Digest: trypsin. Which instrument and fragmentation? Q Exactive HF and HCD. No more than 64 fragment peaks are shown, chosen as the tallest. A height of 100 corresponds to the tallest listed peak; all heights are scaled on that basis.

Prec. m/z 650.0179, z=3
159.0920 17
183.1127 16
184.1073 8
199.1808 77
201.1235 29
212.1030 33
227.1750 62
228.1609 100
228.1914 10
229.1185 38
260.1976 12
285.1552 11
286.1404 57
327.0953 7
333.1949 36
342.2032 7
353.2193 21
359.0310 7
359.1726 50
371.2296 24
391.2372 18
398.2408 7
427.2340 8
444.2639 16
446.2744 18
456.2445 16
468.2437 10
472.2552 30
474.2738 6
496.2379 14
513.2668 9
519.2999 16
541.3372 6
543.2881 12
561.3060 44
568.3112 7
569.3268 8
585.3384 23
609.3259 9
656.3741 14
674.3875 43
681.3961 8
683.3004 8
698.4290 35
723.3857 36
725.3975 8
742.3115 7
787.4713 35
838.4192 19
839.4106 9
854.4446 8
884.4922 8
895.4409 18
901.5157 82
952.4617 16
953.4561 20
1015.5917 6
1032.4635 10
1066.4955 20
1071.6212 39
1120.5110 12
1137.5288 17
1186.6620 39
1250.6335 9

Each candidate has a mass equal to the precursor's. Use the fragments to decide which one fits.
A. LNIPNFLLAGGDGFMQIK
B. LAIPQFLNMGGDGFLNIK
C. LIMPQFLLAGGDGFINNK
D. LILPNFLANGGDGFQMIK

The answer is D, LILPNFLANGGDGFQMIK. Number of matched b and y ions: 6 for A, 1 for B, 1 for C and 12 for D.

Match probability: 0.99
Matched peaks: 199.1808 a(2), 227.1750 b(2), 260.1976 y(2), 359.1726 int PNF, 391.2372 y(3), 472.2552 int LPNF, 519.2999 y(4), 681.3961 b(6)-NH3, 698.4290 b(6), 723.3857 y(6), 838.4192 y(7), 895.4409 y(8), 952.4617 y(9), 1066.4955 y(10), 1120.5110 y(11)-NH3, 1137.5288 y(11), 1250.6335 y(12)
Probable second peptide in the scan: LDGLNLIDIWK/2 at m/z 650.37, with 229.1185 b(2), 286.1404 b(3), 333.1949 y(2), 513.2668 b(5), 561.3060 y(4), 674.3875 y(5), 787.4713 y(6), 901.5157 y(7), 1071.6212 y(9)